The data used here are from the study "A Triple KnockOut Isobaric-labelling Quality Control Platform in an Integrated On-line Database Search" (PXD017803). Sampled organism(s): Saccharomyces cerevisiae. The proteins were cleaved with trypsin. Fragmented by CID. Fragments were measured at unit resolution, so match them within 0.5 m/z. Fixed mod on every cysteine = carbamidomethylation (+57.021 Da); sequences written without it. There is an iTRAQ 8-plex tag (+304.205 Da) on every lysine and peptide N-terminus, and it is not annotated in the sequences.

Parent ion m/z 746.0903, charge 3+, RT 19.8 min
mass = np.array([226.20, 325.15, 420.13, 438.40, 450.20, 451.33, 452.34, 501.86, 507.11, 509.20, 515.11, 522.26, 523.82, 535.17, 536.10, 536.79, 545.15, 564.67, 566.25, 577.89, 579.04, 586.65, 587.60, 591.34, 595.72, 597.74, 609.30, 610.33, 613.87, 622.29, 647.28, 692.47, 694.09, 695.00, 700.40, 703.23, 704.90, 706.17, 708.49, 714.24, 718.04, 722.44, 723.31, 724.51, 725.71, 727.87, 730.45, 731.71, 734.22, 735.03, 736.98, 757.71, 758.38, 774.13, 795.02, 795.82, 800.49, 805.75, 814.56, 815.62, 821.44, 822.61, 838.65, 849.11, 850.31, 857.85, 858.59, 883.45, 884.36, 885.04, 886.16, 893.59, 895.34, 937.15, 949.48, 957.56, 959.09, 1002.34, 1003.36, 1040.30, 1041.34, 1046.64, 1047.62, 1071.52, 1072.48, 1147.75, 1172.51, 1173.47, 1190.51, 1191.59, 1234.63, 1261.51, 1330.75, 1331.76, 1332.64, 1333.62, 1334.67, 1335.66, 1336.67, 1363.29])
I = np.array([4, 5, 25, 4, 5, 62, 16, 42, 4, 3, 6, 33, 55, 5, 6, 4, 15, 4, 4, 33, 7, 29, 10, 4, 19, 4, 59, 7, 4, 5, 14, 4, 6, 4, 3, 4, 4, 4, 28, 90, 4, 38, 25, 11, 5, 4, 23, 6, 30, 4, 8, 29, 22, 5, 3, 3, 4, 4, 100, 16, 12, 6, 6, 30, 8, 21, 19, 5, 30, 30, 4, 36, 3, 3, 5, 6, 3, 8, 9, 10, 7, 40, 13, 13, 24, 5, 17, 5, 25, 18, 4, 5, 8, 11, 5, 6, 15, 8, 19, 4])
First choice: NFHAEVSTPQVLSAK
Probability: 99%
Mods: only the fixed ones
Elemental formula: C86[13C]14H162N26[15N]2O29
Share of listed intensity explained: 54%
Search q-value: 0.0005
Source protein: Homocitrate synthase, cytosolic isozyme (LYS20, P48570)
Protein positions: 389-403
Taxon: Saccharomyces cerevisiae
Observed mass: 2235.249 Da
Order not fixed by the main ion series: N1-F2, H3-V6
Matched peaks: [(226.20, "y1++"), (451.33, "y1"), (501.86, "b6++"), (522.26, "y2"), (523.82, "y7++"), (545.15, "b7++"), (566.25, "b2"), (591.34, "y3-H2O"), (595.72, "b8++"), (609.30, "y3"), (610.33, "y3 M+1"), (708.49, "b10++"), (722.44, "y4"), (757.71, "b11++"), (814.56, "b12++"), (821.44, "y5"), (822.61, "y5 M+1"), (849.11, "b13-H2O++"), (857.85, "b13++"), (884.36, "b14-H2O++"), (893.59, "b14++"), (949.48, "y6"), (1002.34, "b6"), (1046.64, "y7"), (1047.62, "y7 M+1"), (1071.52, "b7-H2O"), (1072.48, "b7-NH3"), (1147.75, "y8"), (1172.51, "b8-H2O"), (1173.47, "b8-H2O M+1"), (1190.51, "b8"), (1191.59, "b8 M+1"), (1234.63, "y9")]